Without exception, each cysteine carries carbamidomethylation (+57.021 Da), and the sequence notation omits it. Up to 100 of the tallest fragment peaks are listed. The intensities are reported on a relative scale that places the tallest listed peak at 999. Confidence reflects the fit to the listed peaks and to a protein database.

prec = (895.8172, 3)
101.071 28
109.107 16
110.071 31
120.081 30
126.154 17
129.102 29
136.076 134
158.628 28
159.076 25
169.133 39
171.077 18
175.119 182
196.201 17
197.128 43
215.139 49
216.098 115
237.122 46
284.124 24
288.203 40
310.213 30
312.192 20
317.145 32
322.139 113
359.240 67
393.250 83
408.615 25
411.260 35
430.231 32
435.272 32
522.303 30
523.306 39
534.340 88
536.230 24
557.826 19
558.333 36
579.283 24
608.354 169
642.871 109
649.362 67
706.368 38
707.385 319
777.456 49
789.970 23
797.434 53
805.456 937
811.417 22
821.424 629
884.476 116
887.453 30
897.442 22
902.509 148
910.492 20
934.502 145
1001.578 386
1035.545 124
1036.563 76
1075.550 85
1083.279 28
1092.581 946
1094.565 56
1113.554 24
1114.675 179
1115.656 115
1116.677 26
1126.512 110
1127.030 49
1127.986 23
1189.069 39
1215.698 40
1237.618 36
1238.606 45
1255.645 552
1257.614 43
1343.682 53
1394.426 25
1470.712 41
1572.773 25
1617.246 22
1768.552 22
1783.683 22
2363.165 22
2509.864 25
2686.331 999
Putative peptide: IIAHVDGVPVLTSQYGTLNGQYALR
How sure: 0.99
Mods: none | Bonds covered: 18 of 24 | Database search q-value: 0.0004 | Source protein: Flagellar motor switch protein FliM (fliM, P06974) | Observed mass: 2684.430 Da
Assigned peaks:
175.119,y1
288.203,y2
359.240,y3
522.303,y4
707.385,y6
821.424,y7
934.502,y8
1035.545,y9
1092.581,y10
1255.645,y11
1470.712,y13
435.272,b4
534.340,b5
649.362,b6
805.456,b8
902.509,b9
1001.578,b10
1114.675,b11
557.826,b11++
1215.698,b12
608.354,b12++
797.434,b15++
1075.550,y10-NH3
1237.618,y11-H2O
1238.606,y11-NH3
642.871,b13-H2O++
777.456,a8
159.076,internal-GT
169.133,internal-VP-CO
197.128,internal-VP
215.139,internal-LT
216.098,internal-SQ
310.213,internal-PVL
317.145,internal-TSQ
322.139,internal-YGT
411.260,internal-PVLT
430.231,internal-LTSQ
101.071,Imm-Q
110.071,Imm-H
136.076,Imm-Y

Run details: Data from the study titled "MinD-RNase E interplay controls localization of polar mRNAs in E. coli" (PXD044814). The sample under study is from Escherichia coli. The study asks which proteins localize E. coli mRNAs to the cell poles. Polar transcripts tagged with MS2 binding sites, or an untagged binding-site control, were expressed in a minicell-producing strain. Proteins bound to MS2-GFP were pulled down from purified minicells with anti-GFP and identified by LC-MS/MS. The sample: strain: chi1488 (minicell-producing); material: minicells (cell poles); extract: anti-GFP pull-down of MS2-GFP-bound RNA, on-bead tryptic digest. The protease used was trypsin. The measurements were made on Q Exactive Plus. Multiply charged fragments may be listed at their singly charged m/z, since the data were charge-deconvoluted.